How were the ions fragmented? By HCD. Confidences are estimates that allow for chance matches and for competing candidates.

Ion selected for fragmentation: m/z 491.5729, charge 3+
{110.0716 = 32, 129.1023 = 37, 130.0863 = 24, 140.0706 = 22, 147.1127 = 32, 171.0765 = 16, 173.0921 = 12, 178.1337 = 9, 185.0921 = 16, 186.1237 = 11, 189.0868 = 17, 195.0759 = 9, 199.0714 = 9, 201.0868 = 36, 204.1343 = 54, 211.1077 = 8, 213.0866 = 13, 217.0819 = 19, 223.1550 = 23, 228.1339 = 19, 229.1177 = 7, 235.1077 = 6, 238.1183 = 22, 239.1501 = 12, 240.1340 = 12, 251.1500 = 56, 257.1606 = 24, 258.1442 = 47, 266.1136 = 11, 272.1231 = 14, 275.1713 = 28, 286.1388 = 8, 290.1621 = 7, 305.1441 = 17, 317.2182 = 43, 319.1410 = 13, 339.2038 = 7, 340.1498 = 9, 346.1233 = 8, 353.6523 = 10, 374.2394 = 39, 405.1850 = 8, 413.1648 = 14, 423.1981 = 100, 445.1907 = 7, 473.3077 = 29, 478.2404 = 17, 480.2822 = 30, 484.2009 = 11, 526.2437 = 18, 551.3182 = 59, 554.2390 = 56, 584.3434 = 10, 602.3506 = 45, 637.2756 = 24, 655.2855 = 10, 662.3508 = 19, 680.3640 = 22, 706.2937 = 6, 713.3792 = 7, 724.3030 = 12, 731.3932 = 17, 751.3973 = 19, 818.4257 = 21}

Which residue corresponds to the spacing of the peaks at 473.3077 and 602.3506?
The distance between the peaks is 129.0429, which fits the residue mass of glutamate (E), 129.0426.

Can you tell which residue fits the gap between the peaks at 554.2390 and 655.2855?
The two peaks differ by 101.0465; this matches threonine (T), residue mass 101.0477.

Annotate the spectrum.
* 110.07 = immonium H
* 129.10 = y1-H2O
* 130.09 = y1-NH3
* 147.11 = y1
* 171.08 = internal TS-H2O
* 189.09 = internal TS
* 199.07 = internal SE-H2O
* 211.11 = internal EV-H2O
* 217.08 = internal SE
* 223.16 = a2
* 228.13 = internal VQ
* 229.12 = internal EV
* 251.15 = b2
* 257.16 = y2-H2O
* 258.14 = y2-NH3
* 275.17 = y2
* 286.14 = internal LGD
* 290.16 = b3-H2O
* 319.14 = b6-H2O(2+)
* 346.12 = internal SEE
* 374.24 = y3
* 405.19 = b4-H2O
* 423.20 = b4
* 445.19 = internal SEEV
* 473.31 = y4
* 526.24 = a5
* 554.24 = b5
* 584.34 = y5-H2O
* 602.35 = y5
* 637.28 = b6-H2O
* 655.29 = b6
* 713.38 = y6-H2O
* 724.30 = b7-H2O
* 731.39 = y6
* 818.43 = y7

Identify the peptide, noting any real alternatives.
1) HLGDMTSEEVVQK: 0.99

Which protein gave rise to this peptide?
Cathepsin K (CTSK, P43235), residues 77 to 89.

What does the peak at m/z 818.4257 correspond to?
For m/z 818.4257, the assignment is y7: the last 7 residues (SEEVVQK), charge 1+.